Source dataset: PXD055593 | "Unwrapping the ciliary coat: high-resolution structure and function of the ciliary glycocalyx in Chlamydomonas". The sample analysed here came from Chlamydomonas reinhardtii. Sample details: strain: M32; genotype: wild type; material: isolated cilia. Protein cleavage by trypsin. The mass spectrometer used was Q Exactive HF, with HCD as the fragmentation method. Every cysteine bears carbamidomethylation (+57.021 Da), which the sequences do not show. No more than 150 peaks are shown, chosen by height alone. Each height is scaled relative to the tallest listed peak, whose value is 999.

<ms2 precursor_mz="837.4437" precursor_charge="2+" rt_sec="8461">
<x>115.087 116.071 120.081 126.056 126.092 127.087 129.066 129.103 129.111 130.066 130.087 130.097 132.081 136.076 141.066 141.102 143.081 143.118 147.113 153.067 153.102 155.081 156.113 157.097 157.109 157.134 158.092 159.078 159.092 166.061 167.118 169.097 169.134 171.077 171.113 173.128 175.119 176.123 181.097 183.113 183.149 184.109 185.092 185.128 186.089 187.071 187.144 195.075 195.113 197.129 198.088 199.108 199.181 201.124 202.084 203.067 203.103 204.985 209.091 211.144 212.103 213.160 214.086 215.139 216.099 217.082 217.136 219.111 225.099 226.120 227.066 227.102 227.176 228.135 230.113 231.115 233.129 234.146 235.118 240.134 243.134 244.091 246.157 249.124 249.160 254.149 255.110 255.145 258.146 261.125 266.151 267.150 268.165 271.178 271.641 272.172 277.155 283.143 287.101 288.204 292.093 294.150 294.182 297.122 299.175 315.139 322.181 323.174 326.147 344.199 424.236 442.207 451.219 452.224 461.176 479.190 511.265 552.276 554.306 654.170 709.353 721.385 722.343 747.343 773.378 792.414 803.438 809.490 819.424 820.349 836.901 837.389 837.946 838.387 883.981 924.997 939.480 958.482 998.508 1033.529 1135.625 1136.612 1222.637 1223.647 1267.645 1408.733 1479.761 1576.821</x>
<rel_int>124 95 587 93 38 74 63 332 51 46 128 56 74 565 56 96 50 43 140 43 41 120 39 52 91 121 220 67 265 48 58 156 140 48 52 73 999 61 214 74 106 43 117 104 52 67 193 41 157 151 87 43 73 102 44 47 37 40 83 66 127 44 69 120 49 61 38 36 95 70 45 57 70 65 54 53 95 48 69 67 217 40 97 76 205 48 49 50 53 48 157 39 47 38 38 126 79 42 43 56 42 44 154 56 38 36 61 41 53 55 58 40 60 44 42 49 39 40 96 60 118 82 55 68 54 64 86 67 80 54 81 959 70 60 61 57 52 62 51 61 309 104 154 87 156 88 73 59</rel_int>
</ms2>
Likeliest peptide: PPAWSPVFASASVTTR
Confidence in the match: 0.99
Modified residues: none
Calculated monoisotopic mass: 1672.8573 Da
Mass error: +9.3 ppm
Bond coverage: 9 of 15
Taxon: Chlamydomonas reinhardtii
Peptide ends: one end was not made by the enzyme
Order taken from the database: P6-V7, S10-T15
Peak annotations:
m/z 120.081: imm F
m/z 157.109: y1-H2O
m/z 158.092: y1-NH3
m/z 159.092: imm W
m/z 167.118: a2
m/z 175.119: y1
m/z 176.123: y1 iso1
m/z 195.113: b2
m/z 212.103: internal-ASA-H2O
m/z 230.113: internal-ASA
m/z 240.134: internal-ASV-H2O
m/z 258.146: internal-ASV
m/z 266.151: b3
m/z 344.199: internal-PVF
m/z 442.207: internal-PAWS
m/z 511.265: y10-NH3^2
m/z 721.385: y7
m/z 792.414: y8
m/z 939.480: y9
m/z 1135.625: y11
m/z 1222.637: y12
m/z 1223.647: y12 iso1
m/z 1408.733: y13
m/z 1479.761: y14
m/z 1576.821: y15